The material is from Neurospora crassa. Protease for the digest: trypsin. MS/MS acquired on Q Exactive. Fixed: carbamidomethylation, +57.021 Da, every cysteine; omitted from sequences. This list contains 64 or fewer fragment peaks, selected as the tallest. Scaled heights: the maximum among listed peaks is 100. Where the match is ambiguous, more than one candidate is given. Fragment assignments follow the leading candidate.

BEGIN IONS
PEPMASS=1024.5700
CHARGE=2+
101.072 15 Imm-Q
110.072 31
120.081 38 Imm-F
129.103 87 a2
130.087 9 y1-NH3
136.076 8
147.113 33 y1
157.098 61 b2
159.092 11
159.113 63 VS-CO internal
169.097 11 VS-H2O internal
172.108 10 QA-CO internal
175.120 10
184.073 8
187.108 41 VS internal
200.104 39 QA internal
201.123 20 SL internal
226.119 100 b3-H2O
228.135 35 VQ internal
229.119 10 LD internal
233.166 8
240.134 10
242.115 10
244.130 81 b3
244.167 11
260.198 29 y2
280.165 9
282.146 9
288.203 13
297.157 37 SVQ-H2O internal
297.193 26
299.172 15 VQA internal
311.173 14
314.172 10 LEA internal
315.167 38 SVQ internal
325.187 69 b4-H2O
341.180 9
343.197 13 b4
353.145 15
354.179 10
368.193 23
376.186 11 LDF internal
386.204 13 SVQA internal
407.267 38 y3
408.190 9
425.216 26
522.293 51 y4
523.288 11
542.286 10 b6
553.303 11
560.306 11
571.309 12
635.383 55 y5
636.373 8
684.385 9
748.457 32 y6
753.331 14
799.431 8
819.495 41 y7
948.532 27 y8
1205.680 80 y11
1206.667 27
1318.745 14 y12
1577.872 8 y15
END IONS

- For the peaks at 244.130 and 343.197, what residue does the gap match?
  The peaks are 99.067 apart, matching valine (V) with residue mass 99.068.

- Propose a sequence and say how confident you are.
  GVSVQASTLGSLEALLDFLK
Assignment confidence: 99%

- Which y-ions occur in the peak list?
  y1, y2, y3, y4, y5, y6, y7, y8, y11, y12 and y15.

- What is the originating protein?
  Eukaryotic translation initiation factor 5B (NCU05270, Q7S829), residues 858 to 877.